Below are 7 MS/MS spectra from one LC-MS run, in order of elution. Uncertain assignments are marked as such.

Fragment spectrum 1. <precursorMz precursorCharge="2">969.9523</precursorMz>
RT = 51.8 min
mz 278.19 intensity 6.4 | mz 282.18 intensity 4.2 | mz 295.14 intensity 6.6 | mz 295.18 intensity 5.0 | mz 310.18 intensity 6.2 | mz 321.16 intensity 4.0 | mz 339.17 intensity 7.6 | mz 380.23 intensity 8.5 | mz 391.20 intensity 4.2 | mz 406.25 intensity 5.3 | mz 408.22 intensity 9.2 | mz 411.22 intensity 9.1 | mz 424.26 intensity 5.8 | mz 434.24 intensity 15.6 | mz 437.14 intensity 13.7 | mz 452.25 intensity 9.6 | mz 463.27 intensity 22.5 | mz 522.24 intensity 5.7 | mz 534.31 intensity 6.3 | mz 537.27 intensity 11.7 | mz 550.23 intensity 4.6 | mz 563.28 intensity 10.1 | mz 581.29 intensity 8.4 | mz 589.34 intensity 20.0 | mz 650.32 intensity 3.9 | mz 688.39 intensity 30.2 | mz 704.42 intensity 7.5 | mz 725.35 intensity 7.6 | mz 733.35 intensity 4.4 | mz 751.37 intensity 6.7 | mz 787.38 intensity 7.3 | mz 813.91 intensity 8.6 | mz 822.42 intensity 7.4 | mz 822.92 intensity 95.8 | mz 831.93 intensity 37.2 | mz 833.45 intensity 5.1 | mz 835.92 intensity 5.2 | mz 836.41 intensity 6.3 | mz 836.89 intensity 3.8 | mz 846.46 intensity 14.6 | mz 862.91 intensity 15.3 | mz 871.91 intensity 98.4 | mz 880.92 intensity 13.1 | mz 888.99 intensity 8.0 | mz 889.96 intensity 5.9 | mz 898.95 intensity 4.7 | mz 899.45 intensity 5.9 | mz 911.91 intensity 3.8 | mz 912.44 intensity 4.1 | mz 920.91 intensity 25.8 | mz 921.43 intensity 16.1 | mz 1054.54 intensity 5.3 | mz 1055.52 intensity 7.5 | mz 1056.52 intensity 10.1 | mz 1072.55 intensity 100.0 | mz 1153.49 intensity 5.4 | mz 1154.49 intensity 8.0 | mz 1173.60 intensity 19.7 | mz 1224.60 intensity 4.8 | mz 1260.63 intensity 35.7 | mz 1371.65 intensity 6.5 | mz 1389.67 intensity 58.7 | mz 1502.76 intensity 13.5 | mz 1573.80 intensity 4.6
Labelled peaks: 295.18 (y3); 463.27 (y5); 688.39 (y7); 846.46 (y9); 1072.55 (y11); 1173.60 (y12); 1260.63 (y13); 1389.67 (y14); 1502.76 (y15); 1573.80 (y16); 835.92 (y17(2+)); 437.14 (b4); 550.23 (b5); 1054.54 (y11-H2O); 1055.52 (y11-NH3); 1371.65 (y14-H2O); 339.17 (b4-H3PO4); 452.25 (b5-H3PO4); 581.29 (b6-H3PO4); 522.24 (a5); 282.18 (internal PAI); 411.22 (internal PAIE)
Plausible peptides:
#1 TS(+79.97)PAIESTPEGTPQPAGGR(+6.02) (0.95)
Modifications: phosphorylation on S2 and a heavy SILAC label on R19
Share of listed intensity explained: 42%
Source protein: Inositol polyphosphate multikinase (IPMK, Q8NFU5)
Species: Homo sapiens
Order not fixed by the main ion series: T1-S2, P9-E10, G11-T12, P13-Q14, P15-A16, G17-R19

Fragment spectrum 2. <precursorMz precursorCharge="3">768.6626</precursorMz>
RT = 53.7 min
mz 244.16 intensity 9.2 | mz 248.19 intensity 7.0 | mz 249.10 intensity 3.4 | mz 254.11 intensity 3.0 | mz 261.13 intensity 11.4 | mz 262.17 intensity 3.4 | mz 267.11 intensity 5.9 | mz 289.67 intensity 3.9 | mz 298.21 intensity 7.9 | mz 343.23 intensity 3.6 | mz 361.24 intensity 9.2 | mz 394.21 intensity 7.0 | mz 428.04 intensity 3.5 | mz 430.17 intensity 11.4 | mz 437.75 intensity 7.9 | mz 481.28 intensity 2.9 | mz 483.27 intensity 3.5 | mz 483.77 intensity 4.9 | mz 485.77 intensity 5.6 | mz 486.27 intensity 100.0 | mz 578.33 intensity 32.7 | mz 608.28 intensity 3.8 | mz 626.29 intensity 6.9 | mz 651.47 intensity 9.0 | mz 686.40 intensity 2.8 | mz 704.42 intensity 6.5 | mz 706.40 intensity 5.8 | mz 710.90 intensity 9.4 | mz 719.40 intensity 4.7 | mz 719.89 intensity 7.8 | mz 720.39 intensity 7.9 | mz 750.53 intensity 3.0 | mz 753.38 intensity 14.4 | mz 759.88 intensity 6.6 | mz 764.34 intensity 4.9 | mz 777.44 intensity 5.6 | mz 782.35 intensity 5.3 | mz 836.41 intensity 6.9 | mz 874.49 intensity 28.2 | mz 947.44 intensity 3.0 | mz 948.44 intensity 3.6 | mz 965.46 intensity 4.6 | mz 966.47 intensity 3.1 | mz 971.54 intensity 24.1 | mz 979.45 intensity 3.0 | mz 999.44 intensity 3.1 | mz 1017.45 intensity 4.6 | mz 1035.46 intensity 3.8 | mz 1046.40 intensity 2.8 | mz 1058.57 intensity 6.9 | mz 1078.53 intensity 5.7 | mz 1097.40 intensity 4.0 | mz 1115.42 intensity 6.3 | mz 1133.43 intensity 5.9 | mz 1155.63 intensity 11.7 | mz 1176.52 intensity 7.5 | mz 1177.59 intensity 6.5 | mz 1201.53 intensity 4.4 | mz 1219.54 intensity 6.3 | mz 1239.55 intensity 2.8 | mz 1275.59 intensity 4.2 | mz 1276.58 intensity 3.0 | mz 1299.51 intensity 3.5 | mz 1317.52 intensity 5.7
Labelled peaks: 248.19 (y2); 651.47 (y6); 750.53 (y7); 578.33 (y10(2+)); 948.44 (y17(2+))
Plausible peptides:
#1 SGS(+79.97)PSDNS(+79.97)GAEEM(+15.99)EVSLAK(+4.03)PK(+4.03) (0.20)
#2 SGS(+79.97)PS(+79.97)DNSGAEEM(+15.99)EVSLAK(+4.03)PK(+4.03) (0.20)
#3 S(+79.97)GSPSDNS(+79.97)GAEEM(+15.99)EVSLAK(+4.03)PK(+4.03) (0.10)
#4 S(+79.97)GSPS(+79.97)DNSGAEEM(+15.99)EVSLAK(+4.03)PK(+4.03) (0.10)
The site of the modification is ambiguous.

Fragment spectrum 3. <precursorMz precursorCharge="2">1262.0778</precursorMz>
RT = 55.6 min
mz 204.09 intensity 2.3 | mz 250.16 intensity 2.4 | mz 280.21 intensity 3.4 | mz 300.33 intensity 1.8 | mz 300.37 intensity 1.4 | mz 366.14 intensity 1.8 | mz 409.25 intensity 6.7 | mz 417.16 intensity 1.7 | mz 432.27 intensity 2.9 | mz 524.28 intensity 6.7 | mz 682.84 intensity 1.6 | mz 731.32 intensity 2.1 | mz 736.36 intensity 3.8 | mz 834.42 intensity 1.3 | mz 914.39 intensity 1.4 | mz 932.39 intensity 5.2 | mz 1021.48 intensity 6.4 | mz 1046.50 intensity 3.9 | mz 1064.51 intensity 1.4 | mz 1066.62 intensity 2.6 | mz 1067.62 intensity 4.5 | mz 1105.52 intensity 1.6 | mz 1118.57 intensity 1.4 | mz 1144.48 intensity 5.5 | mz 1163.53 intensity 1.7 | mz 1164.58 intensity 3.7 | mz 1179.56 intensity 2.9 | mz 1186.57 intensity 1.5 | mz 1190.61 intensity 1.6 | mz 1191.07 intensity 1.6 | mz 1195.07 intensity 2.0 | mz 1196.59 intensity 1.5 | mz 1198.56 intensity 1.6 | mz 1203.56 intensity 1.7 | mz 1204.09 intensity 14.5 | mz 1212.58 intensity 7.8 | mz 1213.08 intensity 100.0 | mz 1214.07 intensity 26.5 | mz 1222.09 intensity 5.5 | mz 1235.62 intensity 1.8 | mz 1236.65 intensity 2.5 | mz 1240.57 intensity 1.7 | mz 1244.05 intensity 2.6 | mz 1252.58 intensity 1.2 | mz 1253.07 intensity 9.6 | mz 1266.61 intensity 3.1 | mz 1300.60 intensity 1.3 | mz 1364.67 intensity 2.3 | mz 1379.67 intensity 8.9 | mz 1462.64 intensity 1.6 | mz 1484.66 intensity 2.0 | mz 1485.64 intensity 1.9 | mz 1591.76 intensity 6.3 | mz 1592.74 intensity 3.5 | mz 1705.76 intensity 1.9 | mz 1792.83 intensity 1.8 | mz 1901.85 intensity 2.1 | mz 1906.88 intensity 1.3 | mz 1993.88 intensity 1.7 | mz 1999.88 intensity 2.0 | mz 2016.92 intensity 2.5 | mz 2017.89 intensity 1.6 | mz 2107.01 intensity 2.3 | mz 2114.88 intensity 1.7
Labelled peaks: 280.21 (y2); 409.25 (y3); 524.28 (y4); 736.36 (y6); 1021.48 (y9); 1179.56 (y11); 1266.61 (y12); 1379.67 (y13); 1591.76 (y15); 1792.83 (y17); 1906.88 (y18); 1993.88 (y19); 2107.01 (y20); 250.16 (b2); 417.16 (b3); 731.32 (b6); 932.39 (b8); 1144.48 (b10); 1999.88 (b19); 2114.88 (b20); 1105.52 (y10-NH3); 432.27 (b4-H3PO4); 834.42 (b8-H3PO4); 914.39 (b8-H2O); 1046.50 (b10-H3PO4); 1484.66 (b14-H2O); 1485.64 (b14-NH3); 2016.92 (b20-H3PO4); 1213.08 (p-H3PO4(2+)); 1253.07 (p-H2O(2+))
Plausible peptides:
#1 SR(+6.02)S(+79.97)LSNSNPDISGTPTSPDDEVR(+6.02) (0.85)
#2 S(+79.97)R(+6.02)SLSNSNPDISGTPTSPDDEVR(+6.02) (0.10)
The site of the modification is ambiguous.
Modifications: a heavy SILAC label on R2, phosphorylation on S3 and a heavy SILAC label on R23
Share of listed intensity explained: 64%
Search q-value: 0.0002
Source protein: Dedicator of cytokinesis protein 7 (DOCK7, Q96N67)
Species: Homo sapiens
Order not fixed by the main ion series: S1-R2, S7-N8, P9-D10, G13-T14, P15-S17, P18-D19, V22-R23

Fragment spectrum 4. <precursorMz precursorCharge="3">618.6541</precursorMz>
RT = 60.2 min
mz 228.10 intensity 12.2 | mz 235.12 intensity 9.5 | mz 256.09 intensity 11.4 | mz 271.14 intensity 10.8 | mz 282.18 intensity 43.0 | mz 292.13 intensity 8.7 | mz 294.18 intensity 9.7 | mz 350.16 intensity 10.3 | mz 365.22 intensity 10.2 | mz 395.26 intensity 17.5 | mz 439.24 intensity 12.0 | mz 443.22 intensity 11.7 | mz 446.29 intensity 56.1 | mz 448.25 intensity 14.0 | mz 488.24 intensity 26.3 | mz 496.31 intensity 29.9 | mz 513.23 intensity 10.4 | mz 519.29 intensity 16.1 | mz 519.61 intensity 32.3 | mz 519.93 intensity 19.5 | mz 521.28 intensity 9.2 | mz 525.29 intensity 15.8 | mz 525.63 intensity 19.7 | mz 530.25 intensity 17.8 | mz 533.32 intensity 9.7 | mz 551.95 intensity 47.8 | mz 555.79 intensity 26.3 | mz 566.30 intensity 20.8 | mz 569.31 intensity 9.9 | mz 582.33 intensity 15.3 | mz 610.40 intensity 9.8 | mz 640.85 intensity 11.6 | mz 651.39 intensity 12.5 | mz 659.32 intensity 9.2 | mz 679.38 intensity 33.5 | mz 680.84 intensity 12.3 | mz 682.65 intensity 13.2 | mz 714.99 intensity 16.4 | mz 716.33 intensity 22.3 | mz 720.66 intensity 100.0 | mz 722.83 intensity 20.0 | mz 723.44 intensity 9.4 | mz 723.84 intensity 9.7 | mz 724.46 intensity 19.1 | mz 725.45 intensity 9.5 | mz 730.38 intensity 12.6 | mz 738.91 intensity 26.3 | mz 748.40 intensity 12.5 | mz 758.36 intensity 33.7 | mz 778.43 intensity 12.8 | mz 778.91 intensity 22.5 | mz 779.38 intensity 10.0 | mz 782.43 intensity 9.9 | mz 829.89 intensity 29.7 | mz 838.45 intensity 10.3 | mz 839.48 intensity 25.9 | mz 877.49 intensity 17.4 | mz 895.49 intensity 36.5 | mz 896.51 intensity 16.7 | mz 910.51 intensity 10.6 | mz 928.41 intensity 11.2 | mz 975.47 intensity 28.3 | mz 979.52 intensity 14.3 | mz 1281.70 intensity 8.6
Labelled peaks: 446.29 (y4); 533.32 (y5); 895.49 (y8); 448.25 (y8(2+)); 640.85 (y13(2+)); 738.91 (y15(2+)); 525.29 (y16(3+)); 877.49 (y8-H2O); 439.24 (y8-H2O(2+)); 778.43 (y16-H2O(2+)); 748.40 (b9-H3PO4); 525.63 (y16(3+) 13C)
Plausible peptides:
#1 LS(+79.97)PPVASGGIPHQSPPTK(+4.03) (0.55)
#2 LSPPVAS(+79.97)GGIPHQSPPTK(+4.03) (0.25)
The site of the modification is ambiguous.

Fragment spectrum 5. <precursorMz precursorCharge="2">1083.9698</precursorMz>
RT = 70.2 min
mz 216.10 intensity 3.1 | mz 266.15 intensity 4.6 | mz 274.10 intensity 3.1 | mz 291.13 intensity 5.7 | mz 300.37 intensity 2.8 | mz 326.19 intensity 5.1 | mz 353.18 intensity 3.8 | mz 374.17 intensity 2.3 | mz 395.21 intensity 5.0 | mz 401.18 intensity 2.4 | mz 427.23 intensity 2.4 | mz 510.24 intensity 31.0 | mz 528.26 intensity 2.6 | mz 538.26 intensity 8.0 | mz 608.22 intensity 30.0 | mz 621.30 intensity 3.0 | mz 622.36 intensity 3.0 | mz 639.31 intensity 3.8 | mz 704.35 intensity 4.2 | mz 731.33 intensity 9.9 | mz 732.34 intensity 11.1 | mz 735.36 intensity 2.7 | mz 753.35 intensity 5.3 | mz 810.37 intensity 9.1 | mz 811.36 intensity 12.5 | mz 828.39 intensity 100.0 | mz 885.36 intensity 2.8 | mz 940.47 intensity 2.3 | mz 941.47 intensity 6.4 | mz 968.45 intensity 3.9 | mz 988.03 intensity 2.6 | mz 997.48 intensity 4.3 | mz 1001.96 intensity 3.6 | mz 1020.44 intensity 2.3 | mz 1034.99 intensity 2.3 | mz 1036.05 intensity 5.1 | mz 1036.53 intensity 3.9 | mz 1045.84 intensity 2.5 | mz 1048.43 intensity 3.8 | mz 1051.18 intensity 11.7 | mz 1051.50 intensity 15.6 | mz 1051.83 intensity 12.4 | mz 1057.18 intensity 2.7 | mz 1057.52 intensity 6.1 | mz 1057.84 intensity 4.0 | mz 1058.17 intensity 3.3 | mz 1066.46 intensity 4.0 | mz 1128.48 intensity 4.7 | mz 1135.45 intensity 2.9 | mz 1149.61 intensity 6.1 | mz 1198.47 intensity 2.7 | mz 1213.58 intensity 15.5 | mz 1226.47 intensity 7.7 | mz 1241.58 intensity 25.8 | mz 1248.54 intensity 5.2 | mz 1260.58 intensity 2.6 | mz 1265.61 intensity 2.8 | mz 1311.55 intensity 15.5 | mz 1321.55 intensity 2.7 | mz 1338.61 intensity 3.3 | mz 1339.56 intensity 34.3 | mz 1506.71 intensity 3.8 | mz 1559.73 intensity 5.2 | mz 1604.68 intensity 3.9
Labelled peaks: 291.13 (y3); 731.33 (y8); 828.39 (y9); 941.47 (y10); 1559.73 (y15); 326.19 (b2); 608.22 (b4); 1226.47 (b9); 1339.56 (b10); 1604.68 (b13); 274.10 (y3-NH3); 401.18 (y4-H2O); 810.37 (y9-H2O); 811.36 (y9-NH3); 395.21 (b3-H3PO4); 510.24 (b4-H3PO4); 704.35 (b6-H3PO4); 885.36 (b7-H2O); 968.45 (b8-H3PO4); 1048.43 (b8-H2O); 1128.48 (b9-H3PO4); 1241.58 (b10-H3PO4); 1321.55 (b10-H2O); 621.30 (b10-H3PO4(2+)); 1506.71 (b13-H3PO4); 1198.47 (a9); 1311.55 (a10); 1034.99 (p-H3PO4(2+)); 216.10 (internal TN); 266.15 (internal PPA); 353.18 (internal PPAS); 374.17 (internal SGQT); 538.26 (internal PPASGQ); 732.34 (internal PPTYC(+57.02)L)
Plausible peptides:
#1 R(+6.02)YS(+79.97)DPPTYC(+57.02)LPPASGQTNG (0.99)
Modifications: a heavy SILAC label on R1, phosphorylation on S3 and carbamidomethylation on C9
Share of listed intensity explained: 72%
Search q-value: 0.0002
Source protein: Unconventional myosin-IXb (MYO9B, Q13459)
Species: Homo sapiens
Order not fixed by the main ion series: R1-Y2, S3-D4, P5-C9, P12-A13, S14-Q16, T17-G19

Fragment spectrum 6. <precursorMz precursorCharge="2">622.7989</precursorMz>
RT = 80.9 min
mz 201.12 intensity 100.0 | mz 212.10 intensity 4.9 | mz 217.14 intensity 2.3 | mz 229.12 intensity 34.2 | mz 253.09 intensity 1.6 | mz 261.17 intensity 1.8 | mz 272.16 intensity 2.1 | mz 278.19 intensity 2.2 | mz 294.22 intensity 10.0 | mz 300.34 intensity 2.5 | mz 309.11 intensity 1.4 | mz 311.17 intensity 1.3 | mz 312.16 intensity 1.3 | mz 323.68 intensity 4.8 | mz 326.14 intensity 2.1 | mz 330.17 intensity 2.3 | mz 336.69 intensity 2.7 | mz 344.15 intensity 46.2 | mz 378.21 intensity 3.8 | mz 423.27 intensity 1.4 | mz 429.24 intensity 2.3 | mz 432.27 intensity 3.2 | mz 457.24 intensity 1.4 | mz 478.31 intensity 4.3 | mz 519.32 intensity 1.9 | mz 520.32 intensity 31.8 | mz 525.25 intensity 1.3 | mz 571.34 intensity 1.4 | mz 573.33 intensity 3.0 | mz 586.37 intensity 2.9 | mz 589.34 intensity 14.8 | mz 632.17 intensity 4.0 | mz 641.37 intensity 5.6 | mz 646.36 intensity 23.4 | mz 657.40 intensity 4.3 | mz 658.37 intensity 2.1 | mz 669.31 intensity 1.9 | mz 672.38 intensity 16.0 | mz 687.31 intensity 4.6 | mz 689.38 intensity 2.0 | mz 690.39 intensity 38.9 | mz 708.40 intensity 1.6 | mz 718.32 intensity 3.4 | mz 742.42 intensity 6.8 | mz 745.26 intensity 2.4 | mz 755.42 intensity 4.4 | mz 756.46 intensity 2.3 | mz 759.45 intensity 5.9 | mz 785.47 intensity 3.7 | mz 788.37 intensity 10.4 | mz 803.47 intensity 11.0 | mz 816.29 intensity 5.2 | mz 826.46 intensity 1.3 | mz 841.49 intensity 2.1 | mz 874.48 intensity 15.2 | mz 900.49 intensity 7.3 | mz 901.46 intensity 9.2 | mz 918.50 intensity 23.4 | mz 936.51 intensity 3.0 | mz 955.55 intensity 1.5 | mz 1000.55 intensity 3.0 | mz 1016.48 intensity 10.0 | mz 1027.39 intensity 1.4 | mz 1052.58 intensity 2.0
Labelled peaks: 294.22 (y2); 423.27 (y3); 520.32 (y4); 687.31 (y5); 788.37 (y6); 1016.48 (y8); 229.12 (b2); 344.15 (b3); 457.24 (b4); 589.34 (y5-H3PO4); 669.31 (y5-H2O); 690.39 (y6-H3PO4); 803.47 (y7-H3PO4); 918.50 (y8-H3PO4); 326.14 (b3-H2O); 201.12 (a2); 429.24 (a4); 312.16 (internal DIT-H2O); 330.17 (internal DIT)
Plausible peptides:
#1 DLDITS(+79.97)PELR(+6.02) (0.99)
Modifications: phosphorylation on S6 and a heavy SILAC label on R10
Share of listed intensity explained: 65%
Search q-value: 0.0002
Source protein: E3 ubiquitin-protein ligase TRIM21 (TRIM21, P19474)
Species: Homo sapiens
Order not fixed by the main ion series: D1-L2, L9-R10

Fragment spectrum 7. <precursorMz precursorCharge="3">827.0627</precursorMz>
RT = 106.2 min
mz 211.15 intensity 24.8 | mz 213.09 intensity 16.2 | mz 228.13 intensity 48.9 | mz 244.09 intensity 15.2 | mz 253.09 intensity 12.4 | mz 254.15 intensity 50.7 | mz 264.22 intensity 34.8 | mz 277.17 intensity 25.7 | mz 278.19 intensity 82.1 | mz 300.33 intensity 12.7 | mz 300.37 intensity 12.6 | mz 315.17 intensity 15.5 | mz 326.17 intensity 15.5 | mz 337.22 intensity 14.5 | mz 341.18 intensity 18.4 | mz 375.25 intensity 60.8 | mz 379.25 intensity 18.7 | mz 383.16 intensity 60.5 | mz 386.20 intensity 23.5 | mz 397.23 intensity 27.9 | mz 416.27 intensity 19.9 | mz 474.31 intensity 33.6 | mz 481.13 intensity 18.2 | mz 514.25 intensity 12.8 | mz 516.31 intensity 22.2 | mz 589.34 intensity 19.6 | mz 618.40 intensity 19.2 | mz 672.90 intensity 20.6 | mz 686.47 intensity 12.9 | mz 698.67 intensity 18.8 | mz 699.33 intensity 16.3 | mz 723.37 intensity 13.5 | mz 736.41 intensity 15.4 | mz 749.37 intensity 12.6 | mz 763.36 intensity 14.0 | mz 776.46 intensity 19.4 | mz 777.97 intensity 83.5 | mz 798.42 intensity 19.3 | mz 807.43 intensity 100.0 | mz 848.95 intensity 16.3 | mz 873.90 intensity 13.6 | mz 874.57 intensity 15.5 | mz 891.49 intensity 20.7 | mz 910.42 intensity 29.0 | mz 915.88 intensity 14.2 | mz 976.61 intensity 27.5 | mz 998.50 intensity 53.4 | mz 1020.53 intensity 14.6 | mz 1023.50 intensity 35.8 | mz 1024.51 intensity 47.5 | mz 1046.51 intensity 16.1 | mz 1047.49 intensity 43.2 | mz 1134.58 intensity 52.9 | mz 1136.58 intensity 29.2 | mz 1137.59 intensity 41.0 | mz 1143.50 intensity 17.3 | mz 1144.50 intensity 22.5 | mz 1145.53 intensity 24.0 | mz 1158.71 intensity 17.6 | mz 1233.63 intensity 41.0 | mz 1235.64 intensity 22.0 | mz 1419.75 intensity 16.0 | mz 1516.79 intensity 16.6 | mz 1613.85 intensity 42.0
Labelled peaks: 264.22 (y2); 379.25 (y3); 516.31 (y4); 776.46 (y6); 891.49 (y7); 1020.53 (y8); 1134.58 (y9); 1233.63 (y10); 1419.75 (y12); 1516.79 (y13); 1613.85 (y14); 807.43 (y14(2+)); 1047.49 (y18(2+)); 386.20 (b4); 798.42 (y14-H2O(2+)); 848.95 (y15-H3PO4(2+)); 998.50 (y18-H3PO4(2+)); 254.15 (b3-H2O); 315.17 (internal SLN); 481.13 (internal PSDT(+79.97))
Plausible peptides:
#1 ASLNPSDT(+79.97)PPSVVNEDFLHDLK(+4.03) (0.90)
#2 ASLNPS(+79.97)DTPPSVVNEDFLHDLK(+4.03) (0.05)
The site of the modification is ambiguous.
Modifications: phosphorylation on T8 and a SILAC label on K22
Share of listed intensity explained: 36%
Source protein: Alkyldihydroxyacetonephosphate synthase, peroxisomal (AGPS, O00116)
Species: Homo sapiens
Order not fixed by the main ion series: A1-N4, P5-T8, S11-V12, F17-L18, L21-K22

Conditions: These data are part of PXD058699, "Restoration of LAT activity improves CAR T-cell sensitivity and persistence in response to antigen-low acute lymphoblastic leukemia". Organism(s): Homo sapiens. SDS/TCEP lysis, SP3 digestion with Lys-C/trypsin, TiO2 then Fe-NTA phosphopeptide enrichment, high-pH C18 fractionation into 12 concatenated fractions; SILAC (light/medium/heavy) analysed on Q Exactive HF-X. Proteins were subjected to digestion with trypsin. Setup: Q Exactive HF-X, HCD.